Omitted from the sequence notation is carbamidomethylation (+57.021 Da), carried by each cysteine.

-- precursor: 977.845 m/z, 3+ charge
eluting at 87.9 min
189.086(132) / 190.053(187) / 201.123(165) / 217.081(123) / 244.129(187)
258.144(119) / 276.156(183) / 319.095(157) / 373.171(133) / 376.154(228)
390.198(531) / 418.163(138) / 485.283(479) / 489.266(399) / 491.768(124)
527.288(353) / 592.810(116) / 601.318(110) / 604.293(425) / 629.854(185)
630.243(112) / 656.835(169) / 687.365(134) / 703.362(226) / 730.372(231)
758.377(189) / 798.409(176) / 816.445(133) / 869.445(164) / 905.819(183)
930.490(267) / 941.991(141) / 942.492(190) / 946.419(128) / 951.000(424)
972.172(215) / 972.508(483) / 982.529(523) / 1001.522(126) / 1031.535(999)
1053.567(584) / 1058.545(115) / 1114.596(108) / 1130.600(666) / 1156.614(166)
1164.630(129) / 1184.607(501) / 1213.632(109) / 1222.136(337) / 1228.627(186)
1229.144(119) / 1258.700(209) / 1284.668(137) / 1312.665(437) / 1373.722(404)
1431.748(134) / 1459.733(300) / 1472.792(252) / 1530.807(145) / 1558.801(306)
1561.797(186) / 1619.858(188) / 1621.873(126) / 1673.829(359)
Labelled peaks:
276.16,y2 +EK
390.20,y3 +N
489.27,y4 +V
604.29,y5 +D
703.36,y6 +V
816.45,y7 +L
930.49,y8 +N
1031.54,y9 +T
1130.60,y10 +V
1258.70,y11 +K
629.85,y11++
1373.72,y12 +D
687.37,y12++
1472.79,y13 +V
1619.86,y14 +F
905.82,y24+++
217.08,b2 +SE
798.41,b7
869.45,b8 +A
982.53,b9 +L
491.77,b9++
1053.57,b10 +A
527.29,b10++
1184.61,b11 +M
592.81,b11++
1312.67,b12 +Q
656.84,b12++
1459.73,b13 +F
730.37,b13++
1558.80,b14 +V
1673.83,b15 +D
951.00,b17++ +KV
1001.52,b18++ +T
1058.55,b19++ +N
1164.63,b21++ +LV
1222.14,b22++ +D
258.14,y2-H2O
373.17,y3-NH3
941.99,b17-H2O++
942.49,b17-NH3++
1213.63,b22-NH3++
189.09,a2
1156.61,a11
1284.67,a12
1431.75,a13
1530.81,a14
972.17,precursor-NH3+++
201.12,VT internal
244.13,DK internal
485.28,SRLQ internal
972.51,precursor-NH3+++ 13C
Candidate: SEPSRLQALAMQFVDKVTNLVDVNEK
Confidence in the match: 99%
Formula: C127H211N35O42S | Matched intensity: 88% | Bonds covered: 19 of 25 | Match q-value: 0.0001 | Taxon: Drosophila melanogaster

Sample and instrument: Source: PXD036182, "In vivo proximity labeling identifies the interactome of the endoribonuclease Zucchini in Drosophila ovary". Derived from Drosophila melanogaster. Experimental condition: material: ovary; genotype: transgenic Zucchini-TurboID; treatment: bait: Zucchini-TurboID; extract: streptavidin-enriched biotinylated peptides. Proteins were digested with trypsin. Precursors were fragmented using HCD; instrument: Orbitrap Eclipse.